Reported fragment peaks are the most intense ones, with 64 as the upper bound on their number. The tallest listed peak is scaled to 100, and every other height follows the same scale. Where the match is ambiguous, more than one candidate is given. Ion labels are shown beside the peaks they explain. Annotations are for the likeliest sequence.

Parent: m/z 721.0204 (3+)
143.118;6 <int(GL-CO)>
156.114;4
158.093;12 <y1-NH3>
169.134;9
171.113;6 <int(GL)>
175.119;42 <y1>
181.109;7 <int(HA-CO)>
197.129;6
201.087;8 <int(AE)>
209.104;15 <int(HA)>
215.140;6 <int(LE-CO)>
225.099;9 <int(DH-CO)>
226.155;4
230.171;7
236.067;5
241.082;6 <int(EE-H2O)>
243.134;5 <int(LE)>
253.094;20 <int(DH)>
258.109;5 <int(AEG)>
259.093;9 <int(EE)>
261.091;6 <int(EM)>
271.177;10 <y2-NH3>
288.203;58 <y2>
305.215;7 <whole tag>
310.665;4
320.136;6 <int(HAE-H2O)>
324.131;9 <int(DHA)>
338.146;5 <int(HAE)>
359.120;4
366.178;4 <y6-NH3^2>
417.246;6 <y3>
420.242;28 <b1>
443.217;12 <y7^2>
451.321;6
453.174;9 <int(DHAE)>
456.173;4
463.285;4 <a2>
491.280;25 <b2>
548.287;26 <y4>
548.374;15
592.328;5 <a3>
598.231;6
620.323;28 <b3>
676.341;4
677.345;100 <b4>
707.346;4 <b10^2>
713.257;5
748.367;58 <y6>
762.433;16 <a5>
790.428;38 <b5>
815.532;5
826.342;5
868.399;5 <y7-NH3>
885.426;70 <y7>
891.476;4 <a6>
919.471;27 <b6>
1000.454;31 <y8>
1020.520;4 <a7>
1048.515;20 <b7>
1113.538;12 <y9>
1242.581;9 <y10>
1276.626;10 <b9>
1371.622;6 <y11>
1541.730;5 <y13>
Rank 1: (tmtpro)-DAEGLEEIDHAEMELR 0.99
Mass error: +3.0 ppm; Bond coverage: 14 of 15; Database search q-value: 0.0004

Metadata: Biological source: Rattus norvegicus. Digestion of the proteins employed trypsin. The fragmentation method was HCD, and the measurements were made on Orbitrap Fusion.